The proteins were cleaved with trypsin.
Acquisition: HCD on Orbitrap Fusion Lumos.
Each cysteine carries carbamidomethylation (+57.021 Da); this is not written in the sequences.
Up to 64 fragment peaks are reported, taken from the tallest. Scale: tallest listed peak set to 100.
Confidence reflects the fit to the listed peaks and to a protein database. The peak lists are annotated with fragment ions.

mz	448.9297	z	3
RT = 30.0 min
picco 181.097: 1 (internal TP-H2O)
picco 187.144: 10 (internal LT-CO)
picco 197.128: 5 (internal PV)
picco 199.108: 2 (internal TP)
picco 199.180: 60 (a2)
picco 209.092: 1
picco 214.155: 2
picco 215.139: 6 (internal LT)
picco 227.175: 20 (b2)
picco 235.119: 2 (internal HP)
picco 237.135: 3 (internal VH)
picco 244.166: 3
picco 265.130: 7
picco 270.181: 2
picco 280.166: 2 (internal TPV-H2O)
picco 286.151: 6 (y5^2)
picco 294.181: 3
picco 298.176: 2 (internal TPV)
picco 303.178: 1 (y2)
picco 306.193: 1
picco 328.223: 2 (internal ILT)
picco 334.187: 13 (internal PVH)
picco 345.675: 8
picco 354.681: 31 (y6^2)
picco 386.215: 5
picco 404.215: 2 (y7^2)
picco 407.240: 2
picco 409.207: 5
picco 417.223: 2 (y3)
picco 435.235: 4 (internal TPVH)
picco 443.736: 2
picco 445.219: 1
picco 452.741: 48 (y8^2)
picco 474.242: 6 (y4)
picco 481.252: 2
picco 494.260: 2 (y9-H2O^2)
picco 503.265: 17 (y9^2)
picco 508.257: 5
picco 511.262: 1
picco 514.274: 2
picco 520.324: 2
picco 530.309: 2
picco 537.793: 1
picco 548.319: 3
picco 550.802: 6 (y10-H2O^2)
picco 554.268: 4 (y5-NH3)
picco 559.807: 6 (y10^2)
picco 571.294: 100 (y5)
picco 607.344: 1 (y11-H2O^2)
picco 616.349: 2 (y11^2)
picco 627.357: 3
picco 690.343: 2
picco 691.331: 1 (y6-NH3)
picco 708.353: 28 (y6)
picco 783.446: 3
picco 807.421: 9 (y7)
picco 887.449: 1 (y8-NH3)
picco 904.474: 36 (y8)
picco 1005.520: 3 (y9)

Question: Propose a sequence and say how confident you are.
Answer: {"IILTPVHPGNQR": 0.99}
Probably co-isolated: IGVLQPGGR (2+, m/z 448.77): 270.181 (b3), 386.215 (y4), 514.274 (y5), 627.357 (y6), 783.446 (y8)